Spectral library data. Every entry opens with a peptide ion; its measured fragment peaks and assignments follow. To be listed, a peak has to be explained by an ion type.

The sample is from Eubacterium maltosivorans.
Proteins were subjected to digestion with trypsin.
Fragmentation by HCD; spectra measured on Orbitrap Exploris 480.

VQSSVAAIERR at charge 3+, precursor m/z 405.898
175.119	12	y1
211.107	9	b2-17
331.221	8	y2
358.215	11	y6(2+)
451.269	6	y8(2+)
494.780	100	y9(2+)
549.804	10	y10-18(2+)
550.293	34	y10-17(2+)
558.806	45	y10(2+)
627.359	8	y5-17
698.387	11	y6-17
ID confidence: 99%

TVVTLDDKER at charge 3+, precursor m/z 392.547
173.128	100	a2
201.124	35	b2
388.199	19	y6(2+)
432.255	16	y3
438.724	29	y7(2+)
547.291	15	y4
662.308	40	y5
775.397	44	y6
876.454	16	y7
ID confidence: 99%